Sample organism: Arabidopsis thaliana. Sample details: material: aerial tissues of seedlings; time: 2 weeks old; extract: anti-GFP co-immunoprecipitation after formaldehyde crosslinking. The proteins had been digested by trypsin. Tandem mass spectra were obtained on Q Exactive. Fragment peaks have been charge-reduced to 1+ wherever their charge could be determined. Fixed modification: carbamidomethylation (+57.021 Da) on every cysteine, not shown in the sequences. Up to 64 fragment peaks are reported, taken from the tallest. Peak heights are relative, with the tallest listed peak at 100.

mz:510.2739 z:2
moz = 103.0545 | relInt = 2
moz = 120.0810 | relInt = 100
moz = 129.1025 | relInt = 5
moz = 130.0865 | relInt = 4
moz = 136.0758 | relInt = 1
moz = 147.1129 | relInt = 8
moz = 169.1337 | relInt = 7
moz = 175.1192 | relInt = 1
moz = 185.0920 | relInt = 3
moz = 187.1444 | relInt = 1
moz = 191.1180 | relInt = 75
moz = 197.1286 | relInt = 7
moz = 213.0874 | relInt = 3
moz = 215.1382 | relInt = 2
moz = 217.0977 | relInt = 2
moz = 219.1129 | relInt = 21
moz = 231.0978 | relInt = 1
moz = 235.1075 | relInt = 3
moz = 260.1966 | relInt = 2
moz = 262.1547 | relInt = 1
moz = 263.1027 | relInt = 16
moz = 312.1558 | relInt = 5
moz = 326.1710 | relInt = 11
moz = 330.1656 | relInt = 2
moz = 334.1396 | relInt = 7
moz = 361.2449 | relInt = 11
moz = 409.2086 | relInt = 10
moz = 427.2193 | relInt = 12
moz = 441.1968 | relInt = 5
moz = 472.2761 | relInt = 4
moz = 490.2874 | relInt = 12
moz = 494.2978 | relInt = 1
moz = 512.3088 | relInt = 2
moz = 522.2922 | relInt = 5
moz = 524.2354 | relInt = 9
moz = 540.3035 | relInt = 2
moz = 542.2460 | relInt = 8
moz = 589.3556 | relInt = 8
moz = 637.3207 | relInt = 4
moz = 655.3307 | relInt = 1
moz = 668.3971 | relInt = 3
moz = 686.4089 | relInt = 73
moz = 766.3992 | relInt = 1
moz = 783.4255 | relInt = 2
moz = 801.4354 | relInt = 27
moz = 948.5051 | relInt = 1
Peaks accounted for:
y1: 147.1129
y2: 260.1966
y3: 361.2449
y4: 490.2874
y5: 589.3556
y6: 686.4089
y7: 801.4354
y8: 948.5051
b2: 219.1129
b3: 334.1396
y1-H2O: 129.1025
y1-NH3: 130.0865
y4-H2O: 472.2761
y6-H2O: 668.3971
y7-H2O: 783.4255
a2: 191.1180
internal PV-CO: 169.1337
internal DP-CO: 185.0920
internal TI-CO: 187.1444
internal PV: 197.1286
internal DP: 213.0874
internal TI: 215.1382
internal ET: 231.0978
internal FD-CO: 235.1075
internal FD: 263.1027
internal DPV: 312.1558
internal PVE: 326.1710
internal VET: 330.1656
internal PVET: 427.2193
internal DPVE: 441.1968
internal PVETI: 540.3035
imm. F: 120.0810
Best match: AFDPVETIK
Estimated probability: 0.99
Not ruled out: -
Mods: none | Mass error: -0.3 ppm | Stretches of unproven order: none